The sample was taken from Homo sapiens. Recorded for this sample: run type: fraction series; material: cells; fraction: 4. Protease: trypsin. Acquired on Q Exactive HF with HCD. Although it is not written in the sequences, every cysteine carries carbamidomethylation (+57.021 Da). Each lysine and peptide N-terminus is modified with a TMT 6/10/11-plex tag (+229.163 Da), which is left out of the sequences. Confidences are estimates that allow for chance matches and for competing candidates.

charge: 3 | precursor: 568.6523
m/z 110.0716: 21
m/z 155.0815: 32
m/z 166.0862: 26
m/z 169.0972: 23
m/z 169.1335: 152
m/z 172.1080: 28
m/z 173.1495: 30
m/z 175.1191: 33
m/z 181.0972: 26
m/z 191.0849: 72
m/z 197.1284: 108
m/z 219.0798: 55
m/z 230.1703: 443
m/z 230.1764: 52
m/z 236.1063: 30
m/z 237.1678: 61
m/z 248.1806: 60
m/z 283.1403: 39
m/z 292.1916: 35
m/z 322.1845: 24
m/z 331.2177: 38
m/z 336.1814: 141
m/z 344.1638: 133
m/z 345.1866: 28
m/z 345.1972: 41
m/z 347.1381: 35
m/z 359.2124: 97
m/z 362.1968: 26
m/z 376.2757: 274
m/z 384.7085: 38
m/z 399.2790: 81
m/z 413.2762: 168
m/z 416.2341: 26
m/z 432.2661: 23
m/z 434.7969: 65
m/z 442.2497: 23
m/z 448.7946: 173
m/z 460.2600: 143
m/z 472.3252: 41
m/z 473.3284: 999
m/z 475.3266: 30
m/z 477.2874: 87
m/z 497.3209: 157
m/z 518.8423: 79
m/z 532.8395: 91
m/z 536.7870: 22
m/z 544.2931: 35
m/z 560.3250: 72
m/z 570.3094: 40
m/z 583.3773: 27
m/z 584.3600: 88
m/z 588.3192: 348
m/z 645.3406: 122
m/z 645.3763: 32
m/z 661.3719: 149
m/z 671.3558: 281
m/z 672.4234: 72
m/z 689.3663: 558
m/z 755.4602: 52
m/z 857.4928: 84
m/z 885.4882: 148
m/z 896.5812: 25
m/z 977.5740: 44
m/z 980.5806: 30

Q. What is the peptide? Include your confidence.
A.
#1 ETQTPVM(ox)AQPK 0.99

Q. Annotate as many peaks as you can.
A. y2 473.3284 | b4 689.3663 | tag ion 230.1703 | b3 588.3192 | b4-H2O 671.3558 | y1 376.2757 | int(PV-CO) 169.1335 | a4 661.3719 | b6 885.4882 | b2 460.2600 | int(PVM(ox)) 344.1638 | int(PV) 197.1284 | b1 359.2124 | y3-NH3 584.3600 | a6 857.4928 | y4 672.4234 | int(M(ox)A-CO) 191.0849 | a3 560.3250 | y2²⁺ 237.1678 | int(M(ox)A) 219.0798 | y5-CH4SO 755.4602 | b3-H2O 570.3094 | a1 331.2177 | int(M(ox)AQ) 347.1381 | y3-H2O 583.3773 | b2-H2O 442.2497 | a2 432.2661

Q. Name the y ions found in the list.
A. y1, y2 and y4.

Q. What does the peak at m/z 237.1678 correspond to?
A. It is y2²⁺ at m/z 237.1678: the last 2 residues (PK), charge 2+.

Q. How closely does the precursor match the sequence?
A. The m/z should be 568.6516 in theory, so the error is +1.2 ppm.

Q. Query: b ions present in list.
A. b1, b2, b3, b4 and b6.